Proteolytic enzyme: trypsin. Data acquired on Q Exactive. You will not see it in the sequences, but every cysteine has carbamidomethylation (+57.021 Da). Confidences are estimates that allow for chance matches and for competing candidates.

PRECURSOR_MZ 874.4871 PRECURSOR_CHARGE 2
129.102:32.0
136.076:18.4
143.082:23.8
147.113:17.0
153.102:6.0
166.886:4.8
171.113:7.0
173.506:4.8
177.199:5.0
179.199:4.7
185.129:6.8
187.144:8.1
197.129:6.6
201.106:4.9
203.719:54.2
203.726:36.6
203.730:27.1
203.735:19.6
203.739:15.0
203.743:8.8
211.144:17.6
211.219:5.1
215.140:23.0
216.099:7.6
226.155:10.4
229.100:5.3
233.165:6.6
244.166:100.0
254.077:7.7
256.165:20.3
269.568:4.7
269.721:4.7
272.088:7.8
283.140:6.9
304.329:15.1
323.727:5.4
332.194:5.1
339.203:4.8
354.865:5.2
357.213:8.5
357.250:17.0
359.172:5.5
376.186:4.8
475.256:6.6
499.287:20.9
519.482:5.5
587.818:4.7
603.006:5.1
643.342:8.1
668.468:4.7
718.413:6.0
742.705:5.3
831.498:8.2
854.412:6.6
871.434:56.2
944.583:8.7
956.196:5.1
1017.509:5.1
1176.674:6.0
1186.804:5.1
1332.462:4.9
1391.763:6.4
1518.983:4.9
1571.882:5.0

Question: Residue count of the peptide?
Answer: Its length is 17 residues.

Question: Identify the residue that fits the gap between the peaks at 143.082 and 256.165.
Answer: For a gap of 113.083, the match is leucine or isoleucine (L/I), with residue mass 113.084.

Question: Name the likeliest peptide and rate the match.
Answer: AALTGGTTMIIDFVIPK - 0.99

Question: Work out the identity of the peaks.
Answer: 129.102 = y1-H2O; 143.082 = b2; 147.113 = y1; 216.099 = internal TGG; 226.155 = y2-H2O; 244.166 = y2; 256.165 = b3; 339.203 = b4-H2O; 357.213 = b4; 357.250 = y3; 376.186 = internal IDF; 475.256 = internal IDFV; 718.413 = y6; 831.498 = y7; 944.583 = y8; 1176.674 = y10; 1391.763 = y13

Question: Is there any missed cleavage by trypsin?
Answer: Count: 0.

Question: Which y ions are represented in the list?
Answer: y1, y2, y3, y6, y7, y8, y10 and y13.

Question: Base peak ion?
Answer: m/z 244.166 represents y2, namely the last 2 residues (PK), charge 1+.

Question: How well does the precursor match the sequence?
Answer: Calculated m/z 874.4868 implies an error of +0.4 ppm.